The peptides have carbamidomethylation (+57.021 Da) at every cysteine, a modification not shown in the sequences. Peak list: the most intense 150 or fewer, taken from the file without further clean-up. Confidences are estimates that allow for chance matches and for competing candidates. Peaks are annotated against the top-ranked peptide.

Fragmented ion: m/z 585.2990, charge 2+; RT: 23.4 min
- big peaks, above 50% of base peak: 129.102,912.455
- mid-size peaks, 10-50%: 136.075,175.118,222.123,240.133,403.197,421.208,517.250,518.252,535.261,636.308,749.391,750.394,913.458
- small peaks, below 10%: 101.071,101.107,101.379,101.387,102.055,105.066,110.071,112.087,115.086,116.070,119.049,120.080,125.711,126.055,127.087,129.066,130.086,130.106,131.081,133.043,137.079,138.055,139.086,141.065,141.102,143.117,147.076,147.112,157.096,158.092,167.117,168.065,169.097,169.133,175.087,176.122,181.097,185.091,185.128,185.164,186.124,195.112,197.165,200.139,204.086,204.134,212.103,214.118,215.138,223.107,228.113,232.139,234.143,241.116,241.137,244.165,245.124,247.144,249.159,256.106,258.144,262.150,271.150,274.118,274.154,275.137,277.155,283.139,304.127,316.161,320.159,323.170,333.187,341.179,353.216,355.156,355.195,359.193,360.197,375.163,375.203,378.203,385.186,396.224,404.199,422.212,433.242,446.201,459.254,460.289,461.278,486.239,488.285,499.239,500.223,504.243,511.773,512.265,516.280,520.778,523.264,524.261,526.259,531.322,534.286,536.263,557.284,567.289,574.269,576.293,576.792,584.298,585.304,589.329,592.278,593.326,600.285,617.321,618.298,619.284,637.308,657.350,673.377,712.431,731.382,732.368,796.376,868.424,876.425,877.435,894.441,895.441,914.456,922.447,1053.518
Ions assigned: 101.11 imm K, 102.06 a1, 112.09 imm R-NH3, 136.08 imm Y, 137.08 imm Y isotope, 158.09 y1-NH3, 175.12 y1, 176.12 y1 isotope, 215.14 internal LT, 240.13 b2-H2O, 241.12 b2-NH3, 241.14 b2-H2O isotope, 245.12 y2-NH3, 249.16 internal YL-CO, 258.14 b2, 262.15 y2, 274.12 internal W[+15.9949]A, 277.16 internal YL, 304.13 internal TW[+15.9949], 316.16 y3-NH3, 333.19 y3, 375.16 internal TW[+15.9949]A, 375.20 y6++, 378.20 internal YLT, 403.20 b3-H2O, 404.20 b3-H2O isotope, 421.21 b3, 422.21 b3 isotope, 511.77 y8-H2O++, 512.27 y8-NH3++, 516.28 b4-H2O, 517.25 y4-H2O, 518.25 y4-H2O isotope, 520.78 y8++, 534.29 b4, 535.26 y4, 536.26 y4 isotope, 576.29 prec-H2O++, 576.79 prec-H2O++ isotope, 585.30 prec++, 618.30 y5-H2O, 619.28 y5-NH3, 636.31 y5, 637.31 y5 isotope, 731.38 y6-H2O, 732.37 y6-NH3, 749.39 y6, 750.39 y6 isotope, 894.44 y7-H2O, 895.44 y7-H2O isotope, 912.46 y7, 913.46 y7 isotope, 914.46 y7 2nd isotope
Candidate: EKYLTW[+15.9949]ASR
Reliability: fairly high, 90%
Formula: C53H80N14O16; Theoretical neutral mass: 1168.5877 Da; Precursor error: -3.6 ppm; Explained intensity: 61%; Measured neutral mass: 1168.583 Da; Order not fixed by the main ion series: none

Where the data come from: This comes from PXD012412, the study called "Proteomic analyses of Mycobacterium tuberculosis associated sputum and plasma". Species in the dataset: Mycobacterium tuberculosis and Homo sapiens. The enzyme used for digestion was trypsin. Run on Q Exactive, fragmented with HCD.